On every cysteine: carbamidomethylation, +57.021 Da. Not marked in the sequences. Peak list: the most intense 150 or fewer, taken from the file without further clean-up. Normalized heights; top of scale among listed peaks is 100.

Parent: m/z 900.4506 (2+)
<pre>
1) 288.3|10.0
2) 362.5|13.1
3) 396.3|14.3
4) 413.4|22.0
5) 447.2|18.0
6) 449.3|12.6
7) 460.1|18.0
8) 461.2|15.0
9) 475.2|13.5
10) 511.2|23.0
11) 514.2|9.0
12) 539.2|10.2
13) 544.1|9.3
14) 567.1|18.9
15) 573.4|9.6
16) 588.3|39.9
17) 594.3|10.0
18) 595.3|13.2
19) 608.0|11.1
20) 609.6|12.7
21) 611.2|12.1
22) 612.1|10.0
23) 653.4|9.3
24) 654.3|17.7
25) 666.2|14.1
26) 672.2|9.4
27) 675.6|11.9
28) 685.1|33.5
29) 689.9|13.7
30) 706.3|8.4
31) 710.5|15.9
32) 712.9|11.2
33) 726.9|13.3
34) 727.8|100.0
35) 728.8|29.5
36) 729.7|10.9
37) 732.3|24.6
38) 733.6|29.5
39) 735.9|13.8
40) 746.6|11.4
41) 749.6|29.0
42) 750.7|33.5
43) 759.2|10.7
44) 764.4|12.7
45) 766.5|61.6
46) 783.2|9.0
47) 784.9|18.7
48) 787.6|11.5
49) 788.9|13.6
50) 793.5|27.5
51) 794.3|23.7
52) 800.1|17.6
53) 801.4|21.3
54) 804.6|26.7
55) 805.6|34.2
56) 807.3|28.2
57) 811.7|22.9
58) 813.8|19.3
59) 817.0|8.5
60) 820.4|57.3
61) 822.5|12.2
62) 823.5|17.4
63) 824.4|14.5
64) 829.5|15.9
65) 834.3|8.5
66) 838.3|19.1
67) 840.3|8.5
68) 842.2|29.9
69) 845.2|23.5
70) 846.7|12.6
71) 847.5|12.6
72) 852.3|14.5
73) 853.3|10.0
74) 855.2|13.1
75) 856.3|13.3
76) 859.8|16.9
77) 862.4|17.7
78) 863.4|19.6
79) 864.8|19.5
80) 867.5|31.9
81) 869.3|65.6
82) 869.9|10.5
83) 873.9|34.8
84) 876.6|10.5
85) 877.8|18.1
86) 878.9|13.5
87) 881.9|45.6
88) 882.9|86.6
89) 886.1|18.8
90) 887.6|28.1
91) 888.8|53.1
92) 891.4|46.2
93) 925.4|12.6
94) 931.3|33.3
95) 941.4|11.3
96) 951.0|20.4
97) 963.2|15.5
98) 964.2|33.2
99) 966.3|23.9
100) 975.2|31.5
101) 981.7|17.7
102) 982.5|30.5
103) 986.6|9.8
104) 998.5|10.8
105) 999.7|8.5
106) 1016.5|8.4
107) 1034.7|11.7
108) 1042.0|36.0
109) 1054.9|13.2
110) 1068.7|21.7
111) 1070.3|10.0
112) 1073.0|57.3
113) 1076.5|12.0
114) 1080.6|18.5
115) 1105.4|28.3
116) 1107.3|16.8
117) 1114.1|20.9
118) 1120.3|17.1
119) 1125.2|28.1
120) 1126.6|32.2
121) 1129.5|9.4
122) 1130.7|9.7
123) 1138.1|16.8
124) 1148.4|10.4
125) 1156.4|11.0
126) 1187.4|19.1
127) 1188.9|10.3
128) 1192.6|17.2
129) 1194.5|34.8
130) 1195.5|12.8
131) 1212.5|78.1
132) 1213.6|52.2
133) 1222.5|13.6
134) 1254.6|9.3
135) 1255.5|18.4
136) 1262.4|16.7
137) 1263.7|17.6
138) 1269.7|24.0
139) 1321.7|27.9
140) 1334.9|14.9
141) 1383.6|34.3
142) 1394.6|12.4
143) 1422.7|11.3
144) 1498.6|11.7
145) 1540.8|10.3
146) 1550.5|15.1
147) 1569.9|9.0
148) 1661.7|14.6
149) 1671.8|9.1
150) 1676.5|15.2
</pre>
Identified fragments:
m/z 766.5: y8
m/z 823.5: y9
m/z 1068.7: y12
m/z 1212.5: y14
m/z 475.2: b4
m/z 588.3: b5
m/z 732.3: b7
m/z 1192.6: b13
m/z 801.4: b8-H2O
m/z 1016.5: b11-H2O
m/z 1321.7: b14-H2O
m/z 1422.7: b15-H2O
m/z 447.2: a4
m/z 891.4: p-H2O++
m/z 1213.6: y14 isotope
Best match: VDIFISGSGTGGTFTGAGR
Match probability: 99%
Mods: none; Cleavages seen: 6 of 18; Protein match: Tryptophan synthase beta chain-like PALP domain-containing protein (KP509_11G000400, A0A8T2TNG1); Organism: Ceratopteris richardii; Neutral mass: 1798.887 Da; Order taken from the database: V1-F4, S6-G7, S8-T10, G12-T13, F14-R19

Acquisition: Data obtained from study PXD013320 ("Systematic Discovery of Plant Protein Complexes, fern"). The sample analysed here came from Ceratopteris richardii. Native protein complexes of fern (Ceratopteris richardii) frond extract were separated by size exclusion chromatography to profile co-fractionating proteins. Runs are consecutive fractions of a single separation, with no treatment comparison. For digestion, trypsin was used. Instrument used: Orbitrap Fusion. Fragments were measured at unit resolution, so match them within 0.5 m/z.